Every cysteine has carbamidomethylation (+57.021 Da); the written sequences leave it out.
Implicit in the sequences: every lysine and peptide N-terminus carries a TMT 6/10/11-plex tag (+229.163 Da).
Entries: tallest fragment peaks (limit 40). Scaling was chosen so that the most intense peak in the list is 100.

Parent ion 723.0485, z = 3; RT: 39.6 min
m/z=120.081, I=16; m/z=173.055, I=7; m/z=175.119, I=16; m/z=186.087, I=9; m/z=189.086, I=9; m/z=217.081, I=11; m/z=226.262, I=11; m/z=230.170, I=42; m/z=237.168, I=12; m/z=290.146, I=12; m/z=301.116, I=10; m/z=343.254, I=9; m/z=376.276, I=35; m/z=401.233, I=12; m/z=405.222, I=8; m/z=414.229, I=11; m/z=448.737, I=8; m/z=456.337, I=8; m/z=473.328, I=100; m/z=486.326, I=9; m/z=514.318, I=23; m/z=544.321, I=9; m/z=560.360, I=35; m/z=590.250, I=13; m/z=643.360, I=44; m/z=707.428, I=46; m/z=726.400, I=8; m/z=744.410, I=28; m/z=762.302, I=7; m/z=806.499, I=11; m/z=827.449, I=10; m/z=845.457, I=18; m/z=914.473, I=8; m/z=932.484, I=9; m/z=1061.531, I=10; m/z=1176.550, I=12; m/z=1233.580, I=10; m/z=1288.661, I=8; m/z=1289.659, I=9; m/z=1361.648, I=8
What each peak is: 120.08 [imm(F)], 173.06 [internal DG], 186.09 [internal GQ], 189.09 [internal TS], 217.08 [internal SE], 230.17 [cleaved tag], 237.17 [y2++], 301.12 [internal DGQ], 376.28 [y1], 401.23 [b2], 473.33 [y2], 486.33 [a3], 514.32 [b3], 560.36 [y3], 643.36 [b4], 707.43 [y4], 726.40 [b5-H2O], 744.41 [b5], 806.50 [y5], 827.45 [b6-H2O], 845.46 [b6], 914.47 [b7-H2O], 932.48 [b7], 1061.53 [b8], 1176.55 [b9], 1233.58 [b10], 1361.65 [b11]
Call: GNIETTSEDGQVFSPK
Match probability: 99%
Calculated monoisotopic mass: 2166.1210 Da
Precursor error: +1.2 ppm
Explained intensity: 81%
Cleavages seen: 14 of 15
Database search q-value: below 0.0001
Species: Homo sapiens

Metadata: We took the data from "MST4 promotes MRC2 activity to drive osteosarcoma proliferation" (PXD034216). The sample derives from Homo sapiens. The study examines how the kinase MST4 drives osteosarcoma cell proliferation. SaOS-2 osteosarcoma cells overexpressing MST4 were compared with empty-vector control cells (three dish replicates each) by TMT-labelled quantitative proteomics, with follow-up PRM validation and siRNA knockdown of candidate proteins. Recorded for this sample: strain: SaOS-2; material: osteosarcoma cells; tmt mix: MST4 overexpression and empty vector control, three replicates each. The protease here was trypsin. Mass spectrometer Orbitrap Fusion, fragmentation HCD.